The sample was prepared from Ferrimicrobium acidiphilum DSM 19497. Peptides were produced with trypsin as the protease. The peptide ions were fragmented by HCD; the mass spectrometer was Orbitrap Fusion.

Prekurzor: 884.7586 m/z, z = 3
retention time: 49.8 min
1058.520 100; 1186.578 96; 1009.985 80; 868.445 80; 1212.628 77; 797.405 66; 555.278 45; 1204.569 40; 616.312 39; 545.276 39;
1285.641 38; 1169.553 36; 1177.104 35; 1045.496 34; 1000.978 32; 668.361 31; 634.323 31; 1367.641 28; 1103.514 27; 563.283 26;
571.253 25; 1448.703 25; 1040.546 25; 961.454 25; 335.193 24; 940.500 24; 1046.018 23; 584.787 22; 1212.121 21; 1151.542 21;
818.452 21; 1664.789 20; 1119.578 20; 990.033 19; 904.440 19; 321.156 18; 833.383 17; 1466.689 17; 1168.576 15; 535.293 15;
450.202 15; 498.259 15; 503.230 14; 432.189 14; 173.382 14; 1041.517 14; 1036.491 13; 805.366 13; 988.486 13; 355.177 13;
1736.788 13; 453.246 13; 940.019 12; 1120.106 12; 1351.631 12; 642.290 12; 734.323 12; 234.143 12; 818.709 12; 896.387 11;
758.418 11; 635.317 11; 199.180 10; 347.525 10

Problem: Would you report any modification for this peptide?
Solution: Yes. What should be reported: oxidation to kynurenine on W16.

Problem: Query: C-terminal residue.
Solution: Lysine, i.e. K.

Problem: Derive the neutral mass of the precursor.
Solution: Result 2651.254 Da; calc: (m/z − 1.00728) × 3.

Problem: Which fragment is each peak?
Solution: 234.143 (y2 +SK); 335.193 (y3 +T); 498.259 (y4 +Y); 555.278 (y5 +G); 668.361 (y6 +L); 797.405 (y7 +E); 868.445 (y8 +A); 1058.520 (y9 +W[Trp->Kynurenin]); 1186.578 (y10 +Q); 1285.641 (y11 +V); 1448.703 (y12 +Y); 1664.789 (y14 +TD); 961.454 (y16^2 +WA); 1009.985 (y17^2 +P); 1045.496 (y18^2 +A); 450.202 (b5); 563.283 (b6 +I); 634.323 (b7 +A); 988.486 (b10 +PWA); 1204.569 (b12 +TD); 1367.641 (b13 +Y); 1466.689 (b14 +V); 1168.576 (y10-H2O); 1169.553 (y10-NH3); 584.787 (y10-H2O^2); 1000.978 (y17-H2O^2); 1036.491 (y18-H2O^2); 432.189 (b5-H2O); 545.276 (b6-H2O); 616.312 (b7-H2O); 355.177 (APW internal); 571.253 (PWATD internal)

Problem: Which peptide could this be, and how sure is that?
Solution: AGGYTIAPWATDYVQW[Trp->Kynurenin]AELGYTSK (85%)